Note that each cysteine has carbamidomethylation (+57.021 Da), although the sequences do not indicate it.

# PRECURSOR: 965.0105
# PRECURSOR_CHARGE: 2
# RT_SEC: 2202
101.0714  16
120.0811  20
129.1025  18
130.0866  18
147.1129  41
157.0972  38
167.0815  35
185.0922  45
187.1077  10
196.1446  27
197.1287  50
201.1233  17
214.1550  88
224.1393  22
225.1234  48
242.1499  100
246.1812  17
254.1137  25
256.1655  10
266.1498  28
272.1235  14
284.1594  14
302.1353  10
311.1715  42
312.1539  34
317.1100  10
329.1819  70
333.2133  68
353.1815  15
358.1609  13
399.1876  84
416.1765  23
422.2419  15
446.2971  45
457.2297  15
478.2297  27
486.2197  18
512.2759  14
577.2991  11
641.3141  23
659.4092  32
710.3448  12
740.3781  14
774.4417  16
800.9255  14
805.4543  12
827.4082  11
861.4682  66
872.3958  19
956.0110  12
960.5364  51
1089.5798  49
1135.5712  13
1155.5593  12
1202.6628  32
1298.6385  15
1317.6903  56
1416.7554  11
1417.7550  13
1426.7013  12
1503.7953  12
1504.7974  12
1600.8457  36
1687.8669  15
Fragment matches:
101.0714: a1
129.1025: y1-H2O
130.0866: y1-NH3
147.1129: y1
157.0972: int SP-CO
167.0815: int SP-H2O
185.0922: int SP
187.1077: int SV
201.1233: int LS
214.1550: a2
224.1393: b2-H2O
225.1234: b2-NH3
242.1499: b2
246.1812: y2
254.1137: int SPS-H2O
266.1498: int PSV-H2O
272.1235: int SPS
284.1594: int PSV
302.1353: int SVD
311.1715: b3-H2O
312.1539: b3-NH3
317.1100: int SDN
329.1819: b3
333.2133: y3
358.1609: int DLE
399.1876: int PSVD
416.1765: int VSDN
446.2971: y4
457.2297: int VDLE
641.3141: int PSVDLE
659.4092: y6
774.4417: y7
800.9255: y15++
861.4682: y8
956.0110: prec-H2O++
960.5364: y9
1089.5798: y10
1202.6628: y11
1317.6903: y12
1416.7554: y13
1417.7550: y13 isotope
1503.7953: y14
1504.7974: y14 isotope
1600.8457: y15
1687.8669: y16
Interpretation: QLSPSVDLEVSDNVISVK
Probability correct: 0.99
Not ruled out: none
Modifications: none
Molecular formula: C83H141N21O31
Calculated mass: 1928.0102 Da
Intensity explained: 82%
Neutral mass: 1928.006 Da
Termini: one end was not made by the enzyme
Order taken from the database: Q1-L2, N13-V14

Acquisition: The sample was prepared from Methylomonas sp. The enzyme used for digestion was trypsin. The fragmentation method was HCD, and the measurements were made on Q Exactive Plus.